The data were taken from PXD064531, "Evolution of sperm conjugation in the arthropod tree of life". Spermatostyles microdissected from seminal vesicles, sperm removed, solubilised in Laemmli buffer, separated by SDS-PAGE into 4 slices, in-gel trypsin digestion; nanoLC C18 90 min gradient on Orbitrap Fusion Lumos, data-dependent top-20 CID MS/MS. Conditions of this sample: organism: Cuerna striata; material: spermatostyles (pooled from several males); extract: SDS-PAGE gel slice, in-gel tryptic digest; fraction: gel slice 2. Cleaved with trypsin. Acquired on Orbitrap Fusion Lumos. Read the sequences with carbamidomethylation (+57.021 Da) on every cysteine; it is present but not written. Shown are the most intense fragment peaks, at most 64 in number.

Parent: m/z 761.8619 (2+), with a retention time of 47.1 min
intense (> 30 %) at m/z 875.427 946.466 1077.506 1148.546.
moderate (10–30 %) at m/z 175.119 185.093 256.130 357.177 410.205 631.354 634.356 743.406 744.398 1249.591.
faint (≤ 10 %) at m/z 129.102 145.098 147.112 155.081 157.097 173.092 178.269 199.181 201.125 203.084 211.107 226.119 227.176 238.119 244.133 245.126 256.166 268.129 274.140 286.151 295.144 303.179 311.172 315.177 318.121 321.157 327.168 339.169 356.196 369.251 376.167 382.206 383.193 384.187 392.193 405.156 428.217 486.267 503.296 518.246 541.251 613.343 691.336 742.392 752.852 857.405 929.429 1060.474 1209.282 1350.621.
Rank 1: ATTTAMADEQSLQR [99%]
Molecular formula: C60H103N19O25S
Precursor error: -0.0 ppm
Cleavages seen: 10 of 13
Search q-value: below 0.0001
Protein match: Uncharacterized protein (g.19952, A0A1B6GMB1)
Observed mass: 1521.709 Da
Order not shown by the fragments: A1-T2, D8-E9, S11-L12
Interpreted peaks:
y1 175.119
y2 303.179
y4 503.296
y5 631.354
y7 875.427
y8 946.466
y9 1077.506
y10 1148.546
y11 1249.591
y12 1350.621
b2 173.092
b3 274.140
y2-NH3 286.151
y4-NH3 486.267
y5-H2O 613.343
y6-H2O 742.392
y7-H2O 857.405
y8-NH3 929.429
y9-NH3 1060.474
b2-H2O 155.081
b3-H2O 256.130
b4-H2O 357.177
b5-H2O 428.217
a2 145.098
parent-H2O^2 752.852
int. SL 201.125
int. AM 203.084